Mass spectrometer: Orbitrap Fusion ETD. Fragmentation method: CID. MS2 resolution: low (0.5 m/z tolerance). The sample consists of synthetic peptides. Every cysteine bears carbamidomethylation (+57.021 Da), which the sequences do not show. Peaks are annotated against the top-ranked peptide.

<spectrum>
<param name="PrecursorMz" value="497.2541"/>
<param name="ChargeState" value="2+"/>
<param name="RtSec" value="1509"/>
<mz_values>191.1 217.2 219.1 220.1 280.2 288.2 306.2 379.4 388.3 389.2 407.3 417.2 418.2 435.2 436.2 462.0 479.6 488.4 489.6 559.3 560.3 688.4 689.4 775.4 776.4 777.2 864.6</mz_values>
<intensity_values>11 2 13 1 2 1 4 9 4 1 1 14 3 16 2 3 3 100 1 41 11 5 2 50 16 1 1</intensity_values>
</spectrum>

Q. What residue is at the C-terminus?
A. R = arginine.

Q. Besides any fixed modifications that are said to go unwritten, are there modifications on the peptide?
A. No, there is none to report.

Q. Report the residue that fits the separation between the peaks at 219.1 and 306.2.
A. Spacing 87.1 -> serine (S), residue mass 87.0.

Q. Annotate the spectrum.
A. 559.3 y5 | 775.4 y7 | 388.3 y7^2+ | 462.0 y8^2+ | 219.1 b2 | 306.2 b3 | 435.2 b4 | 379.4 y7-18^2+ | 417.2 b4-18 | 191.1 a2 | 488.4 precursor-18^2+ | 436.2 b4 isotope | 560.3 y5 isotope | 776.4 y7 isotope

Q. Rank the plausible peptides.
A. AFSEPSSLR 0.99

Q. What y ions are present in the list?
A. y5, y7 and y8.